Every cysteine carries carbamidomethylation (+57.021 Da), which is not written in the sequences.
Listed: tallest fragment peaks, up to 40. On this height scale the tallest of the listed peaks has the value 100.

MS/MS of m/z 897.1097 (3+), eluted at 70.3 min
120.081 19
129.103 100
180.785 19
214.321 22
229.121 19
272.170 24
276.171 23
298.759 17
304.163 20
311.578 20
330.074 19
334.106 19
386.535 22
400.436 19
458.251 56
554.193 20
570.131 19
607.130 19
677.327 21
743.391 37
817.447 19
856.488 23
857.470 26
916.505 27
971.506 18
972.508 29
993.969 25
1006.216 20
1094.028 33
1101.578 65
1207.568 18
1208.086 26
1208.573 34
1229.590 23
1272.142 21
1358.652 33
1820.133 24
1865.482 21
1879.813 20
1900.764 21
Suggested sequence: FKDLEALEEEKEQEDLWVWPR
Match confidence: 90%
Other possibilities: none close
Mods: none; Calculated monoisotopic mass: 2688.3071 Da; Intensity explained: 22%; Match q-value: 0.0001; Measured neutral mass: 2688.307 Da; Order not shown by the fragments: F1-K2, D3-L7, E8-E14, W17-V18, P20-R21
Annotation: 120.081 F immonium, 272.170 y2, 276.171 b2, 458.251 y3, 743.391 y5, 817.447 b7, 856.488 y6, 971.506 y7, 1207.568 y19^2+

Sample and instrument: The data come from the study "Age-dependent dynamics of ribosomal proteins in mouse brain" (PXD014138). The specimen is from Mus musculus. Digested with trypsin. What were the spectra measured on? Orbitrap Fusion.